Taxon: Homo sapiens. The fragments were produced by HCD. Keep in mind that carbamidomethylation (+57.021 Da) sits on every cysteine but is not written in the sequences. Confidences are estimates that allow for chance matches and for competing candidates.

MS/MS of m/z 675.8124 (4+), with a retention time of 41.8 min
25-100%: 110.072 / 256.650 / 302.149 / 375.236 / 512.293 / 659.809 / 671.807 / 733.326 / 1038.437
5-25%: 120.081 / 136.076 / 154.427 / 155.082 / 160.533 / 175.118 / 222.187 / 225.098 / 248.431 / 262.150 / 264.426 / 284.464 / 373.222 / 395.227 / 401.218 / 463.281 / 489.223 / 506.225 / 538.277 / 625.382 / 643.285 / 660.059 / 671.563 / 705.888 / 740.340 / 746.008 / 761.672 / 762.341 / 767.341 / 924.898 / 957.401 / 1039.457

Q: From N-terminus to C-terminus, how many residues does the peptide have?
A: Its length is 23 residues.

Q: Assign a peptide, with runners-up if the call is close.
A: PGFVHSDGTISHHDM[Oxidation]YDYLHLSR, secure

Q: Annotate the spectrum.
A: 110.072 imm H, 120.081 imm F, 136.076 imm Y, 155.082 b2, 175.118 y1, 225.098 int. HS, 256.650 y4^2, 262.150 y2, 302.149 b3, 373.222 a4, 375.236 y3, 401.218 b4, 489.223 y11^3, 512.293 y4, 538.277 b5, 625.382 y5, 659.809 parent-CH4SO^4, 660.059 parent-CH4SO^4 iso1, 671.563 parent-NH3^4, 733.326 y11^2, 740.340 b7, 767.341 y19^3, 1038.437 b18^2

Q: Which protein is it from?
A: Platelet-activating factor acetylhydrolase IB subunit alpha1 (PAFAH1B3, Q15102), residues 176 to 198.

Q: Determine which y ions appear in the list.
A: y1, y2, y3, y4, y5, y11 and y19.

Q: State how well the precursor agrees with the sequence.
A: Referenced to the computed m/z of 675.8119, the error is +0.7 ppm.

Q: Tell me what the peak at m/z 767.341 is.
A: Peak at m/z 767.341, assigned y19^3: the last 19 residues (HSDGTISHHDMYDYLHLSR), charge 3+.